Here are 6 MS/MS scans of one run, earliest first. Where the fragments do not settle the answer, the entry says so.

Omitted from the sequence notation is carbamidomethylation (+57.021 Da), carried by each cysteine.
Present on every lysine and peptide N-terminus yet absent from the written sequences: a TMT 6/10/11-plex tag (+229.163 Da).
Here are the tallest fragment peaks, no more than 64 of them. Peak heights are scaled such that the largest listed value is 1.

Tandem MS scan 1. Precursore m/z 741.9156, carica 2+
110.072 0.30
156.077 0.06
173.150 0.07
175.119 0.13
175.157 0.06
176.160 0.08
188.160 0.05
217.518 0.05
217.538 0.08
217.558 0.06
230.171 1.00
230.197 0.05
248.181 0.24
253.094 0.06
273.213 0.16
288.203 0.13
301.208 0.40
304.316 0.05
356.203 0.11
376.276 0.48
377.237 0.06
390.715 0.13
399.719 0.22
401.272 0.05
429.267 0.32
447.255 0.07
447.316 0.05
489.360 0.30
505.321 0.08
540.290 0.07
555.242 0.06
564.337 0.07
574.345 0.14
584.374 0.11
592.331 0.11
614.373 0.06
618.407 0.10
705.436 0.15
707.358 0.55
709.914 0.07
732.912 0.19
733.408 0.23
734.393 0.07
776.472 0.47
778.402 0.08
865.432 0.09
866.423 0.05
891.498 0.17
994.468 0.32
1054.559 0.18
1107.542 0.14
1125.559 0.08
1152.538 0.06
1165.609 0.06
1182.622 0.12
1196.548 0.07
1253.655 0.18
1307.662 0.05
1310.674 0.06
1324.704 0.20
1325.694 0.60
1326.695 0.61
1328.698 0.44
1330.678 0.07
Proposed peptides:
1) AQYDASELK, 0.99
Order not shown by the fragments: none
Peak annotations: 230.171: cleaved tag | 273.213: a1 | 301.208: b1 | 376.276: y1 | 401.272: a2 | 429.267: b2 | 489.360: y2 | 564.337: a3 | 592.331: b3 | 618.407: y3 | 705.436: y4 | 707.358: b4 | 732.912: p-H2O^2+ | 733.408: p-NH3^2+ | 776.472: y5 | 778.402: b5 | 865.432: b6 | 891.498: y6 | 994.468: b7 | 1054.559: y7 | 1182.622: y8

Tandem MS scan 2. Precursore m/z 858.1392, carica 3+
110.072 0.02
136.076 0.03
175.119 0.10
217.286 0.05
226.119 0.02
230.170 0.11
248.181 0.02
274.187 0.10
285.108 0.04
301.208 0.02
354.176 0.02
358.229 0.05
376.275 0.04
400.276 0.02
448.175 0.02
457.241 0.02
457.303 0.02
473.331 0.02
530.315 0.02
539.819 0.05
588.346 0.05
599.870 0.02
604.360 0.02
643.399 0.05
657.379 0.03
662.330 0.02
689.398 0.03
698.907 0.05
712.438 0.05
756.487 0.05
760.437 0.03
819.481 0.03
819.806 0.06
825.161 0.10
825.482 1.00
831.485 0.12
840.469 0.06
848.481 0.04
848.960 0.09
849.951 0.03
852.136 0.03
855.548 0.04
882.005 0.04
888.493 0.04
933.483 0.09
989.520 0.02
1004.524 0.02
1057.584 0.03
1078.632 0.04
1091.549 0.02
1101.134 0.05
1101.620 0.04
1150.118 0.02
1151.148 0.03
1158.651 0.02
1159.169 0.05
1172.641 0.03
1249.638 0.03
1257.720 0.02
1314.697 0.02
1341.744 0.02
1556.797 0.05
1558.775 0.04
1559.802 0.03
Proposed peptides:
1) AAFSKDES(+79.97)KEPIVEVR, 0.65
Peak annotations: 175.119: y1 | 230.170: cleaved tag | 274.187: y2 | 301.208: b1 | 539.819: b6^2+ | 599.870: y8^2+ | 698.907: y10-H3PO4^2+ | 712.438: y6 | 825.482: p-H3PO4^3+ | 852.136: p-H2O^3+ | 882.005: b10-H3PO4^2+ | 1078.632: b6 | 1101.134: b14-H3PO4^2+ | 1150.118: b14^2+

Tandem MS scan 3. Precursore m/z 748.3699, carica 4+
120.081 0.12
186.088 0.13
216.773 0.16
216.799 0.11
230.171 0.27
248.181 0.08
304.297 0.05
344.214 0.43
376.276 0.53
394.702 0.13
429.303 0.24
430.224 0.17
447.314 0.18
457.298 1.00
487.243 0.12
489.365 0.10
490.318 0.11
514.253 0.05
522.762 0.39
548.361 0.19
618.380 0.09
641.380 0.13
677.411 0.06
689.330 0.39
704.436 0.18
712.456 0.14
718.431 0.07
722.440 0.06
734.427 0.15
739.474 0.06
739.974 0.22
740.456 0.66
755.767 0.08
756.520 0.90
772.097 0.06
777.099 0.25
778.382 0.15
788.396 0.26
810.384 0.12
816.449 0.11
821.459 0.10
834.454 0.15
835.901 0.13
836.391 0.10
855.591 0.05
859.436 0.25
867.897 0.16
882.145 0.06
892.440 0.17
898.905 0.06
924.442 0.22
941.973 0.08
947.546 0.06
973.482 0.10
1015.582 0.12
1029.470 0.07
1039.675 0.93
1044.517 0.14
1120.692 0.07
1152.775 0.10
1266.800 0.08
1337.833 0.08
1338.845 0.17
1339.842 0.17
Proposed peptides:
1) AEGSDVANAVLDGADCIM(+15.99)LSGETAK, carrying a sodium ion in place of a proton (+21.982 Da) at an undetermined site, 0.90
Peak annotations: 230.171: cleaved tag | 376.276: y1 | 429.303: y2-H2O | 447.314: y2 | 548.361: y3 | 689.330: b5 | 734.427: y5 | 778.382: y13-CH4SO^2+ | 788.396: b6 | 810.384: y13^2+ | 821.459: y6 | 835.901: y14-CH4SO^2+ | 859.436: b7 | 867.897: y14^2+ | 892.440: y15-CH4SO^2+ | 924.442: y15^2+ | 973.482: b8 | 1044.517: b9

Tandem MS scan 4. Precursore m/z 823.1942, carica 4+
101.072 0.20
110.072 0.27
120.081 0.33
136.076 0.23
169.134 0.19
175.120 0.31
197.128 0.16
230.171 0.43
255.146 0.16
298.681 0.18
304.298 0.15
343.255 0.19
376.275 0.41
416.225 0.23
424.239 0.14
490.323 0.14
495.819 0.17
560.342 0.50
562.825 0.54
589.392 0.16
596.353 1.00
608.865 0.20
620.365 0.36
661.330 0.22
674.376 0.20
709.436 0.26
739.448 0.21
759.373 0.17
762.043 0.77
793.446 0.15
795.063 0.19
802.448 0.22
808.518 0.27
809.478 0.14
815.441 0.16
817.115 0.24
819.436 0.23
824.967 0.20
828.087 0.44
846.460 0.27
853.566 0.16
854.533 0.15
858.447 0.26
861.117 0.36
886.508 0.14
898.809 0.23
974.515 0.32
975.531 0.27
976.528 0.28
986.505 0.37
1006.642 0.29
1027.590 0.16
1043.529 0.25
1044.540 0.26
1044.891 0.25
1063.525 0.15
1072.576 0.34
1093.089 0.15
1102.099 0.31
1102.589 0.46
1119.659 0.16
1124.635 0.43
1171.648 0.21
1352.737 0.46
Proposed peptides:
1) GYLGPEQLPDCLKGCDVVVIPAGVPR plus a sodium ion in place of a proton (+21.982 Da), site not determined, 0.40
Peak annotations: 101.072: immonium Q | 136.076: immonium Y | 175.120: y1 | 230.171: cleaved tag | 255.146: y2-NH3 | 298.681: y6^2+ | 596.353: y6 | 620.365: b4 | 709.436: y7 | 808.518: y8 | 815.441: y20^3+ | 846.460: b6 | 858.447: y21^3+ | 974.515: b7 | 976.528: b13^2+ | 1006.642: y10 | 1044.540: y17-H2O^2+ | 1093.089: y18-H2O^2+ | 1102.099: y18^2+

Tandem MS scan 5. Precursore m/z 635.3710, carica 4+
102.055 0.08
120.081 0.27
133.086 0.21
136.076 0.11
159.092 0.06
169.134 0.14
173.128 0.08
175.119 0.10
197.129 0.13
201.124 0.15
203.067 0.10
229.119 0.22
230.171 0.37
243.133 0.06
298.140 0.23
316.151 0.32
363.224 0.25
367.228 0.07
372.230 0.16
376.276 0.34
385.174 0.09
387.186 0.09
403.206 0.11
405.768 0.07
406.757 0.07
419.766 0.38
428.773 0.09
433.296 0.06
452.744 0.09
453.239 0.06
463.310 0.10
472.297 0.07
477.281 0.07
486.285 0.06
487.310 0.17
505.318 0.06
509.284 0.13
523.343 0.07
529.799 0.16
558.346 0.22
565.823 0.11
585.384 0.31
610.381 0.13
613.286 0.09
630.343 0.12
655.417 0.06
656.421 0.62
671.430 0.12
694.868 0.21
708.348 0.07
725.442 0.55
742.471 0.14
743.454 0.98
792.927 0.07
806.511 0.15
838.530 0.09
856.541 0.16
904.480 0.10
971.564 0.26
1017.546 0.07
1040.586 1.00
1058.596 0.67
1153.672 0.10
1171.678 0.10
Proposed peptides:
1) HPDEPVLLEEPVVLALAE(-18.01)K, 0.85
Species: Rattus norvegicus | Order not shown by the fragments: P2-E4, P11-V12, V13-L14
Peak annotations: 102.055: immonium E | 230.171: cleaved tag | 363.224: y5-NH3^2+ | 367.228: b1 | 376.276: y1 | 403.206: b5^2+ | 419.766: y6-NH3^2+ | 452.744: b6^2+ | 487.310: y2 | 509.284: b7^2+ | 558.346: y3 | 565.823: b8^2+ | 630.343: b9^2+ | 671.430: y4 | 694.868: b10^2+ | 708.348: b4 | 725.442: y5-NH3 | 742.471: y5 | 792.927: b12^2+ | 838.530: y6-NH3 | 904.480: b6 | 971.564: y16-H2O^2+ | 1017.546: b7

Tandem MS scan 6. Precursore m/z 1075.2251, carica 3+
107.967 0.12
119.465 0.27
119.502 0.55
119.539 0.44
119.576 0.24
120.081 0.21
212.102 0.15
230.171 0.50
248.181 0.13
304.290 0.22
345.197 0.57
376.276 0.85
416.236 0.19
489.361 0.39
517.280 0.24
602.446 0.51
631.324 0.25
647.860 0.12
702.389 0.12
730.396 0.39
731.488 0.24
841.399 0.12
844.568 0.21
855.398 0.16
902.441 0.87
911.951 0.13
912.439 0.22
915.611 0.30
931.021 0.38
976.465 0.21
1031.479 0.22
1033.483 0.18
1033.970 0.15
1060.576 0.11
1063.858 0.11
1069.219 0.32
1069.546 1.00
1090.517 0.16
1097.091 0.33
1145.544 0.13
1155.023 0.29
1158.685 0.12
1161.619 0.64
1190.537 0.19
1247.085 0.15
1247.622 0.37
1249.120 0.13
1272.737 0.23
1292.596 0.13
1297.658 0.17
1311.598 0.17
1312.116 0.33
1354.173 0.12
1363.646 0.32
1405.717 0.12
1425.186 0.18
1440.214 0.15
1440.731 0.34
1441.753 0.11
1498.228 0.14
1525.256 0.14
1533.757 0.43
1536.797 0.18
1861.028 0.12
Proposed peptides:
1) DATNVGDEGGFAPNILENNEALELLK + a sodium ion in place of a proton (+21.982 Da) (site open), 0.90
Species: Rattus norvegicus
Peak annotations: 120.081: immonium F | 212.102: internal-PN | 230.171: cleaved tag | 345.197: b1 | 376.276: y1 | 416.236: b2 | 489.361: y2 | 517.280: b3 | 602.446: y3 | 631.324: b4 | 730.396: b5 | 731.488: y4 | 844.568: y5 | 902.441: b7 | 915.611: y6 | 931.021: y14^2+ | 1031.479: b8 | 1069.219: p-H2O^3+ | 1069.546: p-NH3^3+ | 1097.091: y18^2+ | 1145.544: b10 | 1158.685: y8 | 1161.619: y19^2+ | 1247.622: y21^2+ | 1272.737: y9 | 1292.596: b11 | 1354.173: y23^2+ | 1363.646: b12 | 1440.214: y25^2+ | 1861.028: y14

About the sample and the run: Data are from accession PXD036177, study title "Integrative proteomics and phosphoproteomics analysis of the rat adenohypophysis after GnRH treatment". Taxonomy: Rattus norvegicus. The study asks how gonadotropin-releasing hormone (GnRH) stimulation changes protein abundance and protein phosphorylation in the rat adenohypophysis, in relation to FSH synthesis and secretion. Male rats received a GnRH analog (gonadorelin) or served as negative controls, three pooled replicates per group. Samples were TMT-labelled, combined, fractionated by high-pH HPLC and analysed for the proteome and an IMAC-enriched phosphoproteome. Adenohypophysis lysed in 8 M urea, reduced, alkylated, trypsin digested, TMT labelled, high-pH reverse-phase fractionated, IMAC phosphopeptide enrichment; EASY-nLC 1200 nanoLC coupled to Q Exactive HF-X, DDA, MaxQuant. Conditions of this sample: material: adenohypophysis; multiplexed conditions: negative control and GnRH (gonadorelin) treated. Proteolysis was carried out with trypsin. Fragmentation type: HCD.